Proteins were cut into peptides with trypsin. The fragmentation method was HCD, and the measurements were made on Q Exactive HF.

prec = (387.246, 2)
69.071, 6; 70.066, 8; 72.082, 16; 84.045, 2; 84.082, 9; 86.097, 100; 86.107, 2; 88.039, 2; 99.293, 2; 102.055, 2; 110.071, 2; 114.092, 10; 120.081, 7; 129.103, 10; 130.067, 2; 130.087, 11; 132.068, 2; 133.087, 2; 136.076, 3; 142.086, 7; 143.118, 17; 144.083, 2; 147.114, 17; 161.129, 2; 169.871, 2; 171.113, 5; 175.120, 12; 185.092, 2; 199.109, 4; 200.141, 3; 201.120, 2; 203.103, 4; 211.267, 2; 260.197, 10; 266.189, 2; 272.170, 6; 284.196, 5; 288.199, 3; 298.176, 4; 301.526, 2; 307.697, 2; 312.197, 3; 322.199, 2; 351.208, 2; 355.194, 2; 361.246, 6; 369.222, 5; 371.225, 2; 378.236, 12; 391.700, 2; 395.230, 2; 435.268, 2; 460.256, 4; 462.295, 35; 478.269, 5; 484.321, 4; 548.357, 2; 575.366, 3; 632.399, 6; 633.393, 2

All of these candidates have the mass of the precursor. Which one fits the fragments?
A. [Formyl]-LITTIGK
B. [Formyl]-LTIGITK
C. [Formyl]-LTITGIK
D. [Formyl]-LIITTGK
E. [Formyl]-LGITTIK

E
How many b and y ions does each candidate match? 3 for A, 4 for B, 4 for C, 3 for D and 9 for E.

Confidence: 0.90
Peak annotations: 86.097 [immonium L/I]; 462.295 [y4]; 147.114 [y1]; 378.236 [parent-H2O++]; 130.087 [y1-NH3]; 129.103 [y1-H2O]; 114.092 [a1]; 260.197 [y2]; 84.082 [immonium K-NH3]; 142.086 [b1]; 361.246 [y3]; 632.399 [y6]; 171.113 [a2]; 284.196 [a3]; 203.103 [TT internal]; 199.109 [b2]; 312.197 [b3]; 575.366 [y5]; 185.092 [TT-H2O internal]; 395.230 [b4-H2O]; 307.697 [y6-H2O++]